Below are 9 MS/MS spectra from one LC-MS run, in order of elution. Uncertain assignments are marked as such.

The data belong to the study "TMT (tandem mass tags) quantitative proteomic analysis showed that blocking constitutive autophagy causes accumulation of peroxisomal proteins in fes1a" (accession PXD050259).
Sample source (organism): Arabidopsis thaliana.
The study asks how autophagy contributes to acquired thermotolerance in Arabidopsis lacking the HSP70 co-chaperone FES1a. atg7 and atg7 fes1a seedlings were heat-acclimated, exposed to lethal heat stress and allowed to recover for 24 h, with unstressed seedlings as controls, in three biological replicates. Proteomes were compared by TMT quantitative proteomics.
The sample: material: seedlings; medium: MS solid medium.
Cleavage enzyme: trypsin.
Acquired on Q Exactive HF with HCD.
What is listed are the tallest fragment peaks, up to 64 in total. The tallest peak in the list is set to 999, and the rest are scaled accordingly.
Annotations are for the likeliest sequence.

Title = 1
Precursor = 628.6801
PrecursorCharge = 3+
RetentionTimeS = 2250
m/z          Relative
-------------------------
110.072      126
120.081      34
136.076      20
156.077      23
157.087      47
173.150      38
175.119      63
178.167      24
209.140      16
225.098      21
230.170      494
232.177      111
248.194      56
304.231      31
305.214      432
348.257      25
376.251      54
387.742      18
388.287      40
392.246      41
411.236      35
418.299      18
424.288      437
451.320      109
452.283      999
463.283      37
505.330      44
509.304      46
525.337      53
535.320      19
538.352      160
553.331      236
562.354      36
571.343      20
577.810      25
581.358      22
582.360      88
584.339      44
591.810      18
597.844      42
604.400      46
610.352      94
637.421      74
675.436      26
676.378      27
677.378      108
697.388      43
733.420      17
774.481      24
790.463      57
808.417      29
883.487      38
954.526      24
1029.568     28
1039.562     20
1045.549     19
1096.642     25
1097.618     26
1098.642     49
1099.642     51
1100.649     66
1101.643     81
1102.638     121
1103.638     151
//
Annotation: y1 +K[TMTpro] 451.320; y2 +S 538.352; y3 +V 637.421; y4 +H 774.481; y4 2+ 387.742; b1 +[TMTpro]-S 392.246; b2 +L 505.330; b3 +V 604.400; b4 +A 675.436; b5 +D 790.463; y7-CH4SO 1029.568; b8-CH4SO 1045.549; immonium H 110.072; intact tag 305.214
First choice: [TMTpro]-SLVADM[Oxidation]GN[Deamidated]HVSK[TMTpro] isolated at M+1, probability 0.80 / [TMTpro]-SLVADM[Oxidation]GNHVSK[TMTpro] isolated at M+2, probability 0.10
Deamidation and a 13C precursor both add about 1 Da.
Measured neutral mass: 1883.018 Da (M+1 peak)

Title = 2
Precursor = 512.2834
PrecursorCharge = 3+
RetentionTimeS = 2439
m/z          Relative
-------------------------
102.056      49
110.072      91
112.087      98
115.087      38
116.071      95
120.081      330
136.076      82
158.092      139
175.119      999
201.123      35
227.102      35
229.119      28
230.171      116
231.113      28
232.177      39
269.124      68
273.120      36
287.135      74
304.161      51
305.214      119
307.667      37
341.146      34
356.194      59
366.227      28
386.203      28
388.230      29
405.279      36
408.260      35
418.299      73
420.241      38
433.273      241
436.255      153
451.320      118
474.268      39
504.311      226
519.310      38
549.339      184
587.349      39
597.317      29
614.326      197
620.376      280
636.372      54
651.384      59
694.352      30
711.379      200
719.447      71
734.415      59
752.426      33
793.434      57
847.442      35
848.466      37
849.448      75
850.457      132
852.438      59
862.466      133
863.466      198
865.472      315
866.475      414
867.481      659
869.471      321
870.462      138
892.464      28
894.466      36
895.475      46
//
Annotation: y1 +R 175.119; y3 +NV 388.230; y5 +PE 614.326; y5 2+ 307.667; y6 +P 711.379; y6 2+ 356.194; b1 +[TMTpro]-Q 433.273; b2 +A 504.311; b3 +F 651.384; b4 +T 752.426; y1-NH3 158.092; y6-NH3 694.352; b4-H2O 734.415; a1 405.279; PEN internal 341.146; immonium E 102.056; immonium R-NH3 112.087; immonium F 120.081; intact tag 305.214
First choice: [TMTpro]-QAFTAPPENVR isolated at M+1, probability 0.99
Mods: a TMTpro tag on the N-terminus | Molecular formula: C62[13C]7H109N17[15N]2O20 | Bonds covered: 8 of 10 | Measured neutral mass: 1533.828 Da (M+1 peak) | Residues whose order the peaks leave open: P7-E8, N9-V10

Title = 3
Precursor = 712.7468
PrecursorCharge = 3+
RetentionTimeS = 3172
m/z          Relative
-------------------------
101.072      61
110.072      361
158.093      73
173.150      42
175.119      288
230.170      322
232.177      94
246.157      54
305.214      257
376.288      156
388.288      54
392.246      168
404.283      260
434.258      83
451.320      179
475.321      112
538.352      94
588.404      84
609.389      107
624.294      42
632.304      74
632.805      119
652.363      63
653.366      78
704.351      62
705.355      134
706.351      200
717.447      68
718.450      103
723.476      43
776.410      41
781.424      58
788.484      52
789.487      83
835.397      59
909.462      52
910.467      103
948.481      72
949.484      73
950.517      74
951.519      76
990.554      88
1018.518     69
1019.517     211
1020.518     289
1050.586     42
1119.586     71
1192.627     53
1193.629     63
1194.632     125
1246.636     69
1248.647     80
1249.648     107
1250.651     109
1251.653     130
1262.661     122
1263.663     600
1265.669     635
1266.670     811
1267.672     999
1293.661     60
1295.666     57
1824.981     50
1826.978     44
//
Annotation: y1 +K[TMTpro] 451.320; b1 +[TMTpro]-E 434.258; b5 776.410; intact tag 305.214
First choice: [TMTpro]-EAAEAAK[TMTpro]EFEK[TMTpro] isolated at M+1, probability 0.35 / [TMTpro]-SVLNHGFFPRTTSVIR isolated at M+1, probability 0.05
The fragments do not clearly separate these candidates.
Measured neutral mass: 2135.219 Da (M+1 peak)

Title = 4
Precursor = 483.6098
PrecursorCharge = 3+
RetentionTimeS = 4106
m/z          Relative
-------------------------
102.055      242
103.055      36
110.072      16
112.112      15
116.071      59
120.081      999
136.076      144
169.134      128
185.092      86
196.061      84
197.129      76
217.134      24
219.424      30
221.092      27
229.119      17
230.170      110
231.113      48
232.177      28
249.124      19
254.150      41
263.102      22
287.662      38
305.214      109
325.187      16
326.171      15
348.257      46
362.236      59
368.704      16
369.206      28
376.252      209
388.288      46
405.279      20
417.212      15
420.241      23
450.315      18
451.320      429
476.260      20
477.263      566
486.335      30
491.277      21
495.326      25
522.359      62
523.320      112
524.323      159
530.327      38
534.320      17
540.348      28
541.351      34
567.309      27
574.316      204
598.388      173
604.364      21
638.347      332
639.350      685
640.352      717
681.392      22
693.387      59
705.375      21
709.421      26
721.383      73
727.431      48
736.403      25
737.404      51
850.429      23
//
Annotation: y1 +K[TMTpro] 451.320; y2 +F 598.388; y3 +E 727.431; b1 +[TMTpro]-G 362.236; b2 +D 477.263; b3 +P 574.316; b4 +F 721.383; b5 +E 850.429; y3-H2O 709.421; a4 693.387; immonium E 102.055; immonium F 120.081; intact tag 305.214
First choice: [TMTpro]-GDPFEFK[TMTpro] isolated at M+1, probability 0.99
Mods: a TMTpro tag on the N-terminus and a TMTpro tag on K7 | Molecular formula: C56[13C]14H104N10[15N]4O18 | Bonds covered: 6 of 6 | Measured neutral mass: 1447.808 Da (M+1 peak) | Residues whose order the peaks leave open: none

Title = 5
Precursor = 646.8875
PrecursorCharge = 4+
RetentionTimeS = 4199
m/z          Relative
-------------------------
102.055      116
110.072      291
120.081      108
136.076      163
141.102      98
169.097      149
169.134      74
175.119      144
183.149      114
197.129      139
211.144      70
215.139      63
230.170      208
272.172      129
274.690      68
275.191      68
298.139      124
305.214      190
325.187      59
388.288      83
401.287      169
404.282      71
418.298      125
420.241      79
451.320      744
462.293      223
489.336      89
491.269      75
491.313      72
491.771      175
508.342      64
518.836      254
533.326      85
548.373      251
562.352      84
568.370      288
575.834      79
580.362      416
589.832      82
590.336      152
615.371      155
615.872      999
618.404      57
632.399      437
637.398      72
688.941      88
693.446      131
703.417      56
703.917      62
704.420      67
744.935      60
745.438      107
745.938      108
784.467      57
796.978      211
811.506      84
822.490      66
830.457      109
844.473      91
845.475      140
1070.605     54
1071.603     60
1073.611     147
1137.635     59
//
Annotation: y1 +K[TMTpro] 451.320; y2 +E 580.362; y3 +I 693.446; y4 +E 822.490; b3 2+ +[TMTpro]-AK[TMTpro]D 462.293; b4 2+ +L 518.836; b5 2+ +V 568.370; b6 2+ +Q 632.399; b7 2+ +I 688.941; b9 2+ +TD 796.978; y2-H2O 562.352; PAE internal 298.139; immonium E 102.055; intact tag 305.214
First choice: [TMTpro]-AK[TMTpro]DLVQITDPAEIEK[TMTpro] isolated at M+2, probability 0.99
Mods: a TMTpro tag on the N-terminus, a TMTpro tag on K2 and a TMTpro tag on K15 | Molecular formula: C97[13C]21H199N21[15N]6O35 | Bonds covered: 10 of 14 | Protein's organism: Arabidopsis thaliana | Measured neutral mass: 2583.521 Da (M+2 peak) | Residues whose order the peaks leave open: A1-D3, T8-D9, P10-A11

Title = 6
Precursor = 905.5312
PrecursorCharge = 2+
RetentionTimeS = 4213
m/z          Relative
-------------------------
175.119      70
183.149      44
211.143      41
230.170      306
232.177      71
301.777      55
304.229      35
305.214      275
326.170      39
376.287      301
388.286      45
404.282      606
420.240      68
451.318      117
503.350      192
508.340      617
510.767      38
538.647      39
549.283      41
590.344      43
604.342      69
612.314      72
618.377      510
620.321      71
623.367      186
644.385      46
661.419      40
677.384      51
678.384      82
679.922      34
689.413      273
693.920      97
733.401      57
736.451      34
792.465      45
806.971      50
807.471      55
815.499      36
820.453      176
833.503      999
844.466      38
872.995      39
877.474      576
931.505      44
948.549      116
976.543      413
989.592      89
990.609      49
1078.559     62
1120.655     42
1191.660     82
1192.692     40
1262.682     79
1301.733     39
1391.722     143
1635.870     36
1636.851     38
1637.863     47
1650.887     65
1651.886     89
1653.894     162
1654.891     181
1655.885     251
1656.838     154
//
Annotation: y1 +K[TMTpro] 451.318; y2 +G 508.340; y3 +D 623.367; y4 +I 736.451; y5 +P 833.503; y7 +GV 989.592; y9 +AM 1191.660; b1 +[TMTpro]-V 404.282; b2 +V 503.350; b3 +D 618.377; b4 +A 689.413; b5 +M 820.453; b6 +G 877.474; b7 +V 976.543; y5-H2O 815.499; a1 376.287; a4 661.419; a7 948.549; PI-CO internal 183.149; PI internal 211.143; PID internal 326.170; intact tag 305.214
First choice: [TMTpro]-VVDAMGVPIDGK[TMTpro] isolated at M+1, probability 0.99
Mods: a TMTpro tag on the N-terminus and a TMTpro tag on K12 | Molecular formula: C68[13C]14H139N15[15N]4O23S | Bonds covered: 11 of 11 | Measured neutral mass: 1809.048 Da (M+1 peak) | Residues whose order the peaks leave open: none

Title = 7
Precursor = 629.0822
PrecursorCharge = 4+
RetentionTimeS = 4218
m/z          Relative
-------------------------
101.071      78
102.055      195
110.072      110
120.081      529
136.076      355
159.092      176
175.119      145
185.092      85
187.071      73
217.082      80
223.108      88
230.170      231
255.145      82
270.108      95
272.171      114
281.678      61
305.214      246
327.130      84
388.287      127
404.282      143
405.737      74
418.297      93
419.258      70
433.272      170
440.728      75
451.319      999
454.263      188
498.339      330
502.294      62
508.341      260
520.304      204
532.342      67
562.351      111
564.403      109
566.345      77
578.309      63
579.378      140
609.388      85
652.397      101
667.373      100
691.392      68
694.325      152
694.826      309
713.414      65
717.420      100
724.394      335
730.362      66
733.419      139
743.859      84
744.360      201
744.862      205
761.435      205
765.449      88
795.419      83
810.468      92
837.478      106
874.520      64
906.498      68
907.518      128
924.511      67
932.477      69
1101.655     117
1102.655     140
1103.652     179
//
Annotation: y1 +K[TMTpro] 451.319; y2 +Q 579.378; y4 +GE 765.449; b1 +[TMTpro]-Q 433.272; b2 +S 520.304; b3 +F 667.373; b4 +G 724.394; b5 +L 837.478; b6 +S 924.511; y2-NH3 562.351; y2-NH3 2+ 281.678; y3-NH3 691.392; b2-H2O 502.294; b6-H2O 906.498; immonium Q 101.071; immonium E 102.055; immonium F 120.081; immonium Y 136.076; intact tag 305.214
First choice: [TMTpro]-QSFGLSYDTITTEGEQK[TMTpro] isolated at M+1, probability 0.99
Mods: a TMTpro tag on the N-terminus and a TMTpro tag on K17 | Molecular formula: C98[13C]14H176N22[15N]4O38 | Bonds covered: 9 of 16 | Measured neutral mass: 2512.300 Da (M+1 peak) | Residues whose order the peaks leave open: Y7-E13, G14-E15

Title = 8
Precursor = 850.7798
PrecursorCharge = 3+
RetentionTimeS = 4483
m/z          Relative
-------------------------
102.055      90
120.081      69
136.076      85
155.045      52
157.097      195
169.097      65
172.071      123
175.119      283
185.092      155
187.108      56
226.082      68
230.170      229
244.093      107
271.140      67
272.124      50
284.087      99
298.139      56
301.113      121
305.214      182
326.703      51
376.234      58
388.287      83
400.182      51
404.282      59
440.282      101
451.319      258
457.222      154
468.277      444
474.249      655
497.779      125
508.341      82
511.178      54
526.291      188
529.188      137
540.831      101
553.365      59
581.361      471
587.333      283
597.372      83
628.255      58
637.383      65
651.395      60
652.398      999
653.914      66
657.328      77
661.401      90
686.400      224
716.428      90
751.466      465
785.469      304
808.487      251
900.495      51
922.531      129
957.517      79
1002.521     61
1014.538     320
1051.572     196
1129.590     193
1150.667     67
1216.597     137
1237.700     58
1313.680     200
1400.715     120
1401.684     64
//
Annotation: y1 +R 175.119; y4 +PAM 474.249; y5 +L 587.333; y6 +V 686.400; y7 +V 785.469; y8 +D 900.495; y9 +G 957.517; y10 +G 1014.538; y12 +SN[Deamidated] 1216.597; y13 2+ +P 657.328; b1 +[TMTpro]-Y 468.277; b2 +I 581.361; b3 +A 652.398; b4 +V 751.466; b5 +G 808.487; b6 +N 922.531; b7 +E 1051.572; y4-NH3 457.222; a1 440.282; a2 553.365; VG internal 157.097; PA internal 169.097; GN internal 172.071; SP internal 185.092; VS internal 187.108; NE-H2O internal 226.082; NE internal 244.093; VGN internal 271.140; SPS internal 272.124; GNE internal 301.113; VGNE internal 400.182; PSN[Deamidated]GGD internal 529.188; immonium E 102.055; immonium Y 136.076; intact tag 305.214
First choice: [TMTpro]-YIAVGNEVSPSN[Deamidated]GGDVVLPAMR, probability 0.90
Mods: a TMTpro tag on the N-terminus and deamidation on N12 | Molecular formula: C105[13C]7H181N27[15N]2O36S | Error: +2.2 ppm | Bonds covered: 17 of 21 | Measured neutral mass: 2549.318 Da | Residues whose order the peaks leave open: V8-S9, S11-N12, P19-M21

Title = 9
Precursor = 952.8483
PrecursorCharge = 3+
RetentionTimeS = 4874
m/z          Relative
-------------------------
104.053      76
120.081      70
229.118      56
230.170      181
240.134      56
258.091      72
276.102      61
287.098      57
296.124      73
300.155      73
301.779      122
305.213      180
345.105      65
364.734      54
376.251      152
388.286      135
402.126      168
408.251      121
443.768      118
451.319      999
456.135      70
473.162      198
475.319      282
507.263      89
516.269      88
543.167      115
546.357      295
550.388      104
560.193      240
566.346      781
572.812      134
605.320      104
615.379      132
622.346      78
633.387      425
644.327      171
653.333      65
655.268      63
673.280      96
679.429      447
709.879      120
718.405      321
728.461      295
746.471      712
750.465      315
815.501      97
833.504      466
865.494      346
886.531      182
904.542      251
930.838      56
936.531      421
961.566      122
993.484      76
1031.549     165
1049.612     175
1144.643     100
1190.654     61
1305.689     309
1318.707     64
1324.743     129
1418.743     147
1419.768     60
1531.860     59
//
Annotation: y1 +K[TMTpro] 451.319; y2 +D 566.346; y3 +I 679.429; y4 +A 750.465; y5 +D 865.494; y6 +A 936.531; y7 +I 1049.612; b1 +[TMTpro]-A 376.251; b2 +V 475.319; b3 +A 546.357; b4 +S 633.387; b5 +I 746.471; b6 +S 833.504; b7 +A 904.542; b8 +G 961.566; b12 1418.743; b4-H2O 615.379; b5-H2O 728.461; b7-H2O 886.531; DL internal 229.118; GSM-H2O internal 258.091; GSM internal 276.102; GND internal 287.098; IAD internal 300.155; NDD internal 345.105; GNDD internal 402.126; immonium M 104.053; intact tag 305.213
First choice: [TMTpro]-AVASISAGNDDLIGSMIADAIDK[TMTpro] isolated at M+1, probability 0.99
Mods: a TMTpro tag on the N-terminus and a TMTpro tag on K23 | Molecular formula: C110[13C]14H209N27[15N]4O42S | Bonds covered: 16 of 22 | Measured neutral mass: 2855.523 Da (M+1 peak) | Residues whose order the peaks leave open: N9-L12, I13-M16